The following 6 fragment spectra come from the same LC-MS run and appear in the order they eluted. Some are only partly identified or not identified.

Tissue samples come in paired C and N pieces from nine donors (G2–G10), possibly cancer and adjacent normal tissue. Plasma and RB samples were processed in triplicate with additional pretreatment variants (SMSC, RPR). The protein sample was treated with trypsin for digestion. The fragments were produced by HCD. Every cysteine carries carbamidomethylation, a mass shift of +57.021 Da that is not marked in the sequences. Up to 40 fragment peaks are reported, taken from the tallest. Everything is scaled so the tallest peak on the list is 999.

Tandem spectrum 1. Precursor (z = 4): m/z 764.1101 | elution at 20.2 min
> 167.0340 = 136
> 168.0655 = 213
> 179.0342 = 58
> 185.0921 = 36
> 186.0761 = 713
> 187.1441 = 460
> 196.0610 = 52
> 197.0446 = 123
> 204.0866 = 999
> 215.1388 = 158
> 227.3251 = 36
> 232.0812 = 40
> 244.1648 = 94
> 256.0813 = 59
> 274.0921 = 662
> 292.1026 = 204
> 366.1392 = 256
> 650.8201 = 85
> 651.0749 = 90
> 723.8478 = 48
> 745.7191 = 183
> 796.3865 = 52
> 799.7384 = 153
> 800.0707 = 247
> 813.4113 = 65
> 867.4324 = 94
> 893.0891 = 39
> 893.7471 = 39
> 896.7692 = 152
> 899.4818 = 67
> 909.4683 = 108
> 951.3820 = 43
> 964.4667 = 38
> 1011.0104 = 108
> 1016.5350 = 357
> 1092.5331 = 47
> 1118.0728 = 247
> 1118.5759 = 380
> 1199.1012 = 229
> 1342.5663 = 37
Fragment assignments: none made
Candidate sequences: no confident match

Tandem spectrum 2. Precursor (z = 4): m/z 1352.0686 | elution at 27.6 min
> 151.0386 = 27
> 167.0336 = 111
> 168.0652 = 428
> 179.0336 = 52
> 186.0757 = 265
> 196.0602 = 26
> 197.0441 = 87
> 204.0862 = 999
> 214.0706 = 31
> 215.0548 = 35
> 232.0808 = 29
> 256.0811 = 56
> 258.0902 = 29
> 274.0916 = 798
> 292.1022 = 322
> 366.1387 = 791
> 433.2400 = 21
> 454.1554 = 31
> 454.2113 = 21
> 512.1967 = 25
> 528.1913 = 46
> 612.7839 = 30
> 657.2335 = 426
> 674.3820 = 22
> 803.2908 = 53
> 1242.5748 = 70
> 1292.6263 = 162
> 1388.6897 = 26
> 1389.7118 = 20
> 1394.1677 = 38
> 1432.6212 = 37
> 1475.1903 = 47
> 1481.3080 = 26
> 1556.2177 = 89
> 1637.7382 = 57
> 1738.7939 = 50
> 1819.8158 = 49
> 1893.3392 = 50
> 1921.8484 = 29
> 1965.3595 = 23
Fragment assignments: none made
Candidate sequences: no peptide assigned

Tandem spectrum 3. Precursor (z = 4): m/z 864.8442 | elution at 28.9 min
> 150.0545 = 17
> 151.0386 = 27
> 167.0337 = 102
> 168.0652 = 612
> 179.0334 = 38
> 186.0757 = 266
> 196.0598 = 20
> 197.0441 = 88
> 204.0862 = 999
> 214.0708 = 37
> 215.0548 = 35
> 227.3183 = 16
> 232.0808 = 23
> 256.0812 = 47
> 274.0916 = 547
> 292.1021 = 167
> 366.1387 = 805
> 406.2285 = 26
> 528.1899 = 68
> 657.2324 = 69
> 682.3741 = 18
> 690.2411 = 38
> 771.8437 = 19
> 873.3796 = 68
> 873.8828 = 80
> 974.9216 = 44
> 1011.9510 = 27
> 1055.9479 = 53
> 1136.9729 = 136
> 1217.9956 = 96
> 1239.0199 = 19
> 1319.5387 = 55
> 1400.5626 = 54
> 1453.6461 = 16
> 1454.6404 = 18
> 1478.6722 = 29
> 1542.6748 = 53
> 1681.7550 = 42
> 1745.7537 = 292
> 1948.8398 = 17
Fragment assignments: none made
Candidate sequences: unknown

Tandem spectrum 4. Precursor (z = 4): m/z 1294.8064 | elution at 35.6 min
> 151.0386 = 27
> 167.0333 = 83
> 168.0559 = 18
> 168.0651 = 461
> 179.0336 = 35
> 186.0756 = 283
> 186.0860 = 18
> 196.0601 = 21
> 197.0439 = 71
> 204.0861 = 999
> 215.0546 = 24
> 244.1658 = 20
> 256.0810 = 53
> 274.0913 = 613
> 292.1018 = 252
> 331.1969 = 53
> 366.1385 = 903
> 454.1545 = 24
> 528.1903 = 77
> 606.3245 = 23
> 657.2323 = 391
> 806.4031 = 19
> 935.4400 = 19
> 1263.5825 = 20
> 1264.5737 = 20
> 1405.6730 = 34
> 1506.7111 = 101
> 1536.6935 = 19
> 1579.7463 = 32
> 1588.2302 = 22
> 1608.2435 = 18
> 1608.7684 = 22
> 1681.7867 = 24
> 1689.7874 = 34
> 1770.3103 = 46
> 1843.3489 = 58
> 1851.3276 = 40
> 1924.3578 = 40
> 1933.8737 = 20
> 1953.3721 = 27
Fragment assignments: 244.1658 is y2, 331.1969 is y3, 606.3245 is y5, 806.4031 is y7, 935.4400 is y8, 1263.5825 is y11, 168.0651 is oxonium HexNAc-2H2O, 186.0756 is oxonium HexNAc-H2O, 204.0861 is oxonium HexNAc, 274.0913 is oxonium NeuAc-H2O, 292.1018 is oxonium NeuAc, 366.1385 is oxonium HexHexNAc, 528.1903 is oxonium Hex2HexNAc, 657.2323 is oxonium HexHexNAcNeuAc, 1506.7111 is Y1^2, 1608.2435 is Y2^2, 1770.3103 is Y4^2, 1851.3276 is Y5^2
Candidate sequences:
- LPTQNITFQTESSVAEQEAEFQSPK carrying about 2367 Da of N-glycan of unsettled composition, probability 0.90

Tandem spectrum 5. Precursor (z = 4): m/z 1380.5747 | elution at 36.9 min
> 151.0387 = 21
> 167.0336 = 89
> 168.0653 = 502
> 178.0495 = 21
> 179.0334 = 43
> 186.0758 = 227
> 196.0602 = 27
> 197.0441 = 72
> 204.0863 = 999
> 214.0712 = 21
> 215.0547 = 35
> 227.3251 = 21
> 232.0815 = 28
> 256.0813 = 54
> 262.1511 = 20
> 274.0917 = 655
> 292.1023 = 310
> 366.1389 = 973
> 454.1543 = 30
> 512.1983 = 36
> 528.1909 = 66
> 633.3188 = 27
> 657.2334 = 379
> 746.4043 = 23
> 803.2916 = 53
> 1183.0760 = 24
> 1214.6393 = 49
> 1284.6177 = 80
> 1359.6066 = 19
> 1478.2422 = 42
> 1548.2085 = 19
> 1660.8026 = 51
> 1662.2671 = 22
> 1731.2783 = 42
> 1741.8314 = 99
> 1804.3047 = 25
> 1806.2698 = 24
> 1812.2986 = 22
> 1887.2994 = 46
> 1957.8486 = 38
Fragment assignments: none made
Candidate sequences: no reliable match

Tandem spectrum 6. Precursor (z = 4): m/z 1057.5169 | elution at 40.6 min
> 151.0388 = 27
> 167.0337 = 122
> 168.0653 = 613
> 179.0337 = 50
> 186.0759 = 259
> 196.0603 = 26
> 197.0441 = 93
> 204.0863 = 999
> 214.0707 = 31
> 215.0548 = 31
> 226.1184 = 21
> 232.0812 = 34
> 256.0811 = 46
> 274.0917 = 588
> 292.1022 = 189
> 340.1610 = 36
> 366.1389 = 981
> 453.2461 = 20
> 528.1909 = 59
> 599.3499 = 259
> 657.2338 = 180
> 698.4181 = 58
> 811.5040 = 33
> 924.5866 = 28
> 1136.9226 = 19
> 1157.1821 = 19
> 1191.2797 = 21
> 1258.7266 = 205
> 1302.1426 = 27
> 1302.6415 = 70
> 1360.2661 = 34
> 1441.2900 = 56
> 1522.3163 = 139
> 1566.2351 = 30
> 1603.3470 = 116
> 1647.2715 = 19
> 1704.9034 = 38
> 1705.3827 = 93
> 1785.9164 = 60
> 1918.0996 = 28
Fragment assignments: 599.3499 is y5, 698.4181 is y6, 811.5040 is y7, 924.5866 is y8, 168.0653 is oxonium HexNAc-2H2O, 186.0759 is oxonium HexNAc-H2O, 204.0863 is oxonium HexNAc, 274.0917 is oxonium NeuAc-H2O, 292.1022 is oxonium NeuAc, 366.1389 is oxonium HexHexNAc, 528.1909 is oxonium Hex2HexNAc, 657.2338 is oxonium HexHexNAcNeuAc, 1157.1821 is Y0^2, 1258.7266 is Y1^2, 1360.2661 is Y2^2, 1441.2900 is Y3^2, 1522.3163 is Y4^2, 1603.3470 is Y5^2, 226.1184 is internal PQ, 340.1610 is internal PQN, 453.2461 is internal PQNL
Candidate sequences:
- VGQLQLSHN[Glycan:HexNAc4Hex5NeuAc1]LSLVILVPQNLK, probability 0.90
Chemical formula: C178H300N34O82; Precursor mass error: +0.8 ppm; Backbone bonds with an ion: 4 of 20